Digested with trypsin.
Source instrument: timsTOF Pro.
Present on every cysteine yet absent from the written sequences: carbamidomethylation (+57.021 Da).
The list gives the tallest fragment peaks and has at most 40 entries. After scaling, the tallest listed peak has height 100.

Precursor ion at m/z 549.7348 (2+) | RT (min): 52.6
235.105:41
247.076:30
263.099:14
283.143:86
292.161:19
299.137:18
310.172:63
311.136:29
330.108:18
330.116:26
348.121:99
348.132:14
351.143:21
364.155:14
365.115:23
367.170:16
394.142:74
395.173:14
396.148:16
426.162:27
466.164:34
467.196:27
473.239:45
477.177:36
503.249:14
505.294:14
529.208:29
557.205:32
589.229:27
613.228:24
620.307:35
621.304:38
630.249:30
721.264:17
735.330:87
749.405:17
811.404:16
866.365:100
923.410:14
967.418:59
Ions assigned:
* 310.172 = y2+
* 330.108 = internal TMD-H2O
* 348.121 = internal TMD
* 394.142 = internal MDF
* 426.162 = internal DFY
* 473.239 = y3+
* 557.205 = internal MDFY
* 589.229 = internal DFYY
* 620.307 = y4+
* 735.330 = y5+
* 866.365 = y6+
* 967.418 = y7+
What it could be:
#1 MTMDFYYK	secure
Chemical formula: C51H71N9O14S2 | Calculated mass: 1097.4562 Da | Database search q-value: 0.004 | Protein match: Complement C3 (LOC113049641, A0A6P6K6U1) | Position in protein: 1367-1374 | Residues the ladder does not order: Y7-K8